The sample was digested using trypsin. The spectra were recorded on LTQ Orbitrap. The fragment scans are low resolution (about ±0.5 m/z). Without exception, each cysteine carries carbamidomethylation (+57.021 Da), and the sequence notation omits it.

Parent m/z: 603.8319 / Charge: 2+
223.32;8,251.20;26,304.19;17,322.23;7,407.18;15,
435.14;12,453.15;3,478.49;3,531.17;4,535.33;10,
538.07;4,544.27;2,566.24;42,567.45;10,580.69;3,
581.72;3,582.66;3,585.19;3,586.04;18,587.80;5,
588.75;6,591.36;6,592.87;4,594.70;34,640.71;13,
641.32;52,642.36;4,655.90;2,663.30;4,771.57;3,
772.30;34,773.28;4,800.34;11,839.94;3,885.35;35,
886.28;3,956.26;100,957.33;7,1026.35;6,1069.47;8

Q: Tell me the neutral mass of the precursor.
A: 1205.649 Da. Working: subtract the proton mass 1.00728 from the m/z, then multiply by 2.

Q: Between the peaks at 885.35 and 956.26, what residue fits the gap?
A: That is a gap of 70.91, so it matches alanine (A) (residue mass 71.04).

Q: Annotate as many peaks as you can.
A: 251.20 is b2, 304.19 is b3-H2O, 322.23 is b3, 407.18 is y3, 435.14 is b4, 535.33 is y9 2+, 544.27 is y4, 566.24 is b5, 594.70 is p-H2O 2+, 641.32 is y5, 642.36 is y5 13C, 663.30 is b6, 772.30 is y6, 773.28 is y6 13C, 800.34 is b7, 885.35 is y7, 886.28 is y7 13C, 956.26 is y8, 957.33 is y8 13C, 1026.35 is b9, 1069.47 is y9

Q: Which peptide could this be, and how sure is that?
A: HLALMPHPER(+6)
Est. probability: 99%

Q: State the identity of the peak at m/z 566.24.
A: You are looking at b5 at m/z 566.24, which corresponds to the first 5 residues (HLALM), charge 1+.

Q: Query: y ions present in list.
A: y3, y4, y5, y6, y7, y8 and y9.